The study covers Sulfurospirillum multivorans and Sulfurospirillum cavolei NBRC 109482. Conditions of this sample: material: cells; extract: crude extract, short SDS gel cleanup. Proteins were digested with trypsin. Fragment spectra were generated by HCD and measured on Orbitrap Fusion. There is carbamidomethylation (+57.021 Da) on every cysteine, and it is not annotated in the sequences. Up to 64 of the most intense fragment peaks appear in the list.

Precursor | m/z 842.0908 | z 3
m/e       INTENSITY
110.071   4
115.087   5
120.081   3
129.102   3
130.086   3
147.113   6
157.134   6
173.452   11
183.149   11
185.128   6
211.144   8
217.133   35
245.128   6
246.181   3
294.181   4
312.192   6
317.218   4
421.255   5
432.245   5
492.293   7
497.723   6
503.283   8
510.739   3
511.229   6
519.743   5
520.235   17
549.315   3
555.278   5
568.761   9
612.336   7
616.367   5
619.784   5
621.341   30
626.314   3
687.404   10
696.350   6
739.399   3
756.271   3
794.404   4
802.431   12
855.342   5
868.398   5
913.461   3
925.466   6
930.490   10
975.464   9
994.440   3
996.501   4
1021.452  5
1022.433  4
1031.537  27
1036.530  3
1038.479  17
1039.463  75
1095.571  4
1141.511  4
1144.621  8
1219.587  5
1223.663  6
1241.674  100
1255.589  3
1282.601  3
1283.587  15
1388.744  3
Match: AIVHAGM[+15.9949]GN[+0.9840]GNPFPLTQDALADAVK (95%)
Elemental formula: C110H174N30O36S
Explained intensity: 85%
Cleavages seen: 20 of 24
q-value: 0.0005
Organism: Sulfurospirillum multivorans
Neutral mass: 2523.251 Da
Residues the ladder does not order: A1-I2, V3-H4, G8-N9, G10-N11
Peak assignments:
110.071	imm. H
120.081	imm. F
129.102	y1-H2O
130.086	y1-NH3
147.113	y1
157.134	a2
183.149	internal PL-CO
185.128	b2
211.144	internal PL
217.133	internal PF-CO
245.128	internal PF
246.181	y2
294.181	internal PLT-H2O
312.192	internal PLT
317.218	y3
421.255	b4
432.245	y4
492.293	b5
503.283	y5
511.229	b11-H2O^2
520.235	b11^2
549.315	b6
555.278	internal PLTQD
568.761	b12^2
612.336	y12-H2O^2
616.367	y6
621.341	y12^2
626.314	internal PLTQDA
687.404	y7
696.350	b7
802.431	y8
868.398	b9
913.461	y9-NH3
930.490	y9
975.464	b11-CH4SO
1021.452	b11-H2O
1022.433	b11-NH3
1031.537	y10
1039.463	b11
1144.621	y11
1219.587	b13-CH4SO
1223.663	y12-H2O
1241.674	y12
1255.589	a13
1283.587	b13
1388.744	y13